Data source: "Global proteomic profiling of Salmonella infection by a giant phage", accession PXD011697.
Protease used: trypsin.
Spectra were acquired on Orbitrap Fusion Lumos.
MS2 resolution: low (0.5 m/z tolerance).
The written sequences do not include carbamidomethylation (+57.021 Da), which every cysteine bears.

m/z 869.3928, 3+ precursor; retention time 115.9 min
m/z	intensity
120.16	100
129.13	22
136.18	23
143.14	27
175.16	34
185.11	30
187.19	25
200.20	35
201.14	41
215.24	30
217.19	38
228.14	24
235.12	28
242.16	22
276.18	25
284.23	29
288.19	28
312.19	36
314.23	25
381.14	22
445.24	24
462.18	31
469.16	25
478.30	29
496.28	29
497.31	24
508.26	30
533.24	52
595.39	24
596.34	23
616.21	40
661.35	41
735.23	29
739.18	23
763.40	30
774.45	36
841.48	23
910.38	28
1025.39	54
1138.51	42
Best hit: DSEHFFFDLPSFSEM(+15.99)LQAWTR (99%)
Molecular formula: C120H164N28O36S; Calculated mass: 2605.1584 Da; Precursor error: -0.7 ppm; Matched intensity: 49%; Cleavages seen: 12 of 20; Observed mass: 2605.157 Da; Order not fixed by the main ion series: D1-H4, P10-M15
Peak identities: 120.16 imm(F) | 175.16 y1 | 185.11 b2-H2O | 235.12 b4++ | 276.18 y2 | 445.24 y3-NH3 | 462.18 y3 | 469.16 b4 | 533.24 y4 | 616.21 b5 | 661.35 y5 | 763.40 b6 | 774.45 y6 | 910.38 b7 | 1025.39 b8 | 1138.51 b9